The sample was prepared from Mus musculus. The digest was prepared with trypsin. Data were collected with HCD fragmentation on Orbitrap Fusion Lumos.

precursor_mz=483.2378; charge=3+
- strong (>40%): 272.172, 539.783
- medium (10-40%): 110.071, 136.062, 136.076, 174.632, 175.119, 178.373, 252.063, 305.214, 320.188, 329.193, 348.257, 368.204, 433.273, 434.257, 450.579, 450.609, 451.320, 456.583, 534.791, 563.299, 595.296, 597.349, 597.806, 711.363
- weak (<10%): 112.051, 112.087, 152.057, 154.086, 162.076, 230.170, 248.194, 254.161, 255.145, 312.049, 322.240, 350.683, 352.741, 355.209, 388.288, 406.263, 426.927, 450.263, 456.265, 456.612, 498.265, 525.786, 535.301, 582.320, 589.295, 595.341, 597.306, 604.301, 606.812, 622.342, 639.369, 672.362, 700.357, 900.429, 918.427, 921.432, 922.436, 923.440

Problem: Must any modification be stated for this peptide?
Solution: Yes, the peptide is modified: a TMTpro tag on the N-terminus and phosphorylation on T7.

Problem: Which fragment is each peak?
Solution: 175.119: y1 | 272.172: y2 | 433.273: b1 | 711.363: b3 | 498.265: b6²⁺ | 254.161: y2-H2O | 255.145: y2-NH3 | 355.209: y3-H3PO4 | 639.369: y6-H3PO4 | 320.188: y6-H3PO4²⁺ | 539.783: b7-H3PO4²⁺ | 450.579: prec-H3PO4³⁺ | 112.087: imm(R-NH3) | 136.076: imm(Y) | 305.214: whole tag

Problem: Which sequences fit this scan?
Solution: [TMTpro]-QYDGART[Phospho]PR 99%

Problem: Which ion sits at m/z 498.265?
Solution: m/z 498.265 represents b6²⁺, namely the first 6 residues (QYDGAR), charge 2+.